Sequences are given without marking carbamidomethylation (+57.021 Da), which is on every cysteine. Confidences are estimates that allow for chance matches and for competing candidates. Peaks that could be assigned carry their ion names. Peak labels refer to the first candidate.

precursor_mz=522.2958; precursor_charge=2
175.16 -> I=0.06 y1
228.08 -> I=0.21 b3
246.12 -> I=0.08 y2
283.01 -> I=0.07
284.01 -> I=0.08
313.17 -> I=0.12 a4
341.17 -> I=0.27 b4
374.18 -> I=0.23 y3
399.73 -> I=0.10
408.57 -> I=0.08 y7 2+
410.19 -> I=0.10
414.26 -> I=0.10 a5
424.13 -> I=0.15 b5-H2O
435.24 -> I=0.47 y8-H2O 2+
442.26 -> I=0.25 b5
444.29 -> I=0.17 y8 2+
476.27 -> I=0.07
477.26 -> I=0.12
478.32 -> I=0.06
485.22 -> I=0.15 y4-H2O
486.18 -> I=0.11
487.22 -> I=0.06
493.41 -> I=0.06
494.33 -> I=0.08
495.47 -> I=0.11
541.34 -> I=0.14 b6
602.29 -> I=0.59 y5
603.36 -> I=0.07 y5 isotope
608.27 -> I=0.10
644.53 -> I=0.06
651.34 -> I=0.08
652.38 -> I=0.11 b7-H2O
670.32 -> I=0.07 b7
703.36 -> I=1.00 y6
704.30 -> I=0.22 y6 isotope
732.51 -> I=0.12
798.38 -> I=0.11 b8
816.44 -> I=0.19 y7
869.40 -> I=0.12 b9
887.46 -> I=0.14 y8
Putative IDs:
* GVALTVEQAR, very high, 99%
Modified residues: none
Chemical formula: C44H78N14O15
Precursor mass error: -0.1 ppm
Explained intensity: 79%
Backbone bonds with an ion: 8 of 9
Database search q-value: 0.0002
Organism: Trypanosoma cruzi
Measured neutral mass: 1042.577 Da
Residues whose order the peaks leave open: G1-V2

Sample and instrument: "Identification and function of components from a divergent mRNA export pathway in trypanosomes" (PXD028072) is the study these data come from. Sample: Trypanosoma cruzi Dm28c. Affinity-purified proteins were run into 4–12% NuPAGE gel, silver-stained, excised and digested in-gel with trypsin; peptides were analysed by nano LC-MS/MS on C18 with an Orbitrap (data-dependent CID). Experimental condition: strain: Dm28c; genotype: wild type. Digestion was done with trypsin. MS instrument: LTQ Orbitrap XL ETD. The fragment scans are low resolution (about ±0.5 m/z).